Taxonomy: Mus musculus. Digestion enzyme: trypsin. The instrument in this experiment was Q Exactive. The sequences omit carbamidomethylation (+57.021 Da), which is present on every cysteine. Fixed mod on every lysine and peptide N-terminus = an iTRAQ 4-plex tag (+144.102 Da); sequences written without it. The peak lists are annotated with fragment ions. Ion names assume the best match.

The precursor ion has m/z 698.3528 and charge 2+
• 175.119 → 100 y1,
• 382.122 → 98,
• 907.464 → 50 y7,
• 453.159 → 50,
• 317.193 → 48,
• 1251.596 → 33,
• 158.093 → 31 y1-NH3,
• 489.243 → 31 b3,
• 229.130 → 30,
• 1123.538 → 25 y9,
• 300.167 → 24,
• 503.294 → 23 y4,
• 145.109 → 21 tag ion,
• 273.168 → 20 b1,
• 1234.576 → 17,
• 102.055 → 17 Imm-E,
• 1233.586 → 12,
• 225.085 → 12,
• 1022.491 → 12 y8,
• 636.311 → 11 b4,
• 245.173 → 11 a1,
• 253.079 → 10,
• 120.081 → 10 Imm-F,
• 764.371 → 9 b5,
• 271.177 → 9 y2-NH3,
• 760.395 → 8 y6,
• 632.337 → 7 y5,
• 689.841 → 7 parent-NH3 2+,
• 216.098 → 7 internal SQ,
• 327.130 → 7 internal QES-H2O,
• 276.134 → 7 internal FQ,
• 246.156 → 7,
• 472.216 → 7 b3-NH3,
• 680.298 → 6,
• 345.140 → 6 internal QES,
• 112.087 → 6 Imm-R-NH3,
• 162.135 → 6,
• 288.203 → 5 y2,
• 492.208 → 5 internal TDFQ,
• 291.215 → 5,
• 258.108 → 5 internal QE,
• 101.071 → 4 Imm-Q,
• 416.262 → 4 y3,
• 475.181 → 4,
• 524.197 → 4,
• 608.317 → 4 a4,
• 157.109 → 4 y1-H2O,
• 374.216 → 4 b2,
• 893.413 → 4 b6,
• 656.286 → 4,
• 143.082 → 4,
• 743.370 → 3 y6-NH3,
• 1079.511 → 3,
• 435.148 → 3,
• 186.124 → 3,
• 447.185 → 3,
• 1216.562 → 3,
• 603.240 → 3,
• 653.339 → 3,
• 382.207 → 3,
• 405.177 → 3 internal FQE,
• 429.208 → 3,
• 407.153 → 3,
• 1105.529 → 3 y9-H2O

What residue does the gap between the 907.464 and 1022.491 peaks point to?
Spacing 115.027 -> aspartate (D), residue mass 115.027.

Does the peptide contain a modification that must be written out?
None.

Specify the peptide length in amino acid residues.
Peptide length = 10 residues.

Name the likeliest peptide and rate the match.
QTDFQESQLR (99%)